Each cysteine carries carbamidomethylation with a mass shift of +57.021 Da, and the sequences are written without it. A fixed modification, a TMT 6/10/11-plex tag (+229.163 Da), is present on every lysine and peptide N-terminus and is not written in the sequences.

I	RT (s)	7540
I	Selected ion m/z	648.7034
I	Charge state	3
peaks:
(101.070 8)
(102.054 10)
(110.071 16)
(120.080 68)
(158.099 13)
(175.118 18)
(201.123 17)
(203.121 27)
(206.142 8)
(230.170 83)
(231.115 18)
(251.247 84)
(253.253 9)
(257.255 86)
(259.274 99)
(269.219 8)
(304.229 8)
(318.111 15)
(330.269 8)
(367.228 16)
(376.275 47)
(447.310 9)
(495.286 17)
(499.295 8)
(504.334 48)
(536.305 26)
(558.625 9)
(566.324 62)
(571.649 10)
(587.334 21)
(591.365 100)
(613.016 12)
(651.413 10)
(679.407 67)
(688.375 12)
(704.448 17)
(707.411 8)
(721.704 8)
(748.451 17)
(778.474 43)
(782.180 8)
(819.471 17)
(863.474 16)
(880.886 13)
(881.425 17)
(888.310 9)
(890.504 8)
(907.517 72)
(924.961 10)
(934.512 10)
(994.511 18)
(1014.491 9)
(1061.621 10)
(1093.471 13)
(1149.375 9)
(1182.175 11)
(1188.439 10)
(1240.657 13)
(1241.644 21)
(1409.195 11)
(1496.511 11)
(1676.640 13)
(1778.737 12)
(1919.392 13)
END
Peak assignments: 376.275 -> y1 +K | 447.310 -> y2 +A | 504.334 -> y3 +G | 591.365 -> y4 +S | 704.448 -> y5 +I | 819.471 -> y6 +D | 890.504 -> y7 +A | 367.228 -> b1 +H | 495.286 -> b2 +Q | 566.324 -> b3 +A | 679.407 -> b4 +L | 778.474 -> b5 +V | 907.517 -> b6 +E | 1240.657 -> b9 +FAD | 651.413 -> a4 | 201.123 -> IS internal | 101.070 -> imm Q | 102.054 -> imm E | 110.071 -> imm H | 120.080 -> imm F | 230.170 -> tag ion
Suggested sequence: HQALVEFADISGAK (prob. 99%)
PTMs: only the fixed ones | Molecular formula: C82[13C]8H144N20[15N]2O25 | Error: +0.1 ppm | Share of listed intensity explained: 49% | Bonds covered: 13 of 13 | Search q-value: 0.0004 | Residues the ladder does not order: none

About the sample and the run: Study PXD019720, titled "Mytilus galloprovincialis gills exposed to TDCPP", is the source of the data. Taxon: Mytilus galloprovincialis. For digestion, trypsin was used. Instrument used: LTQ Orbitrap Elite.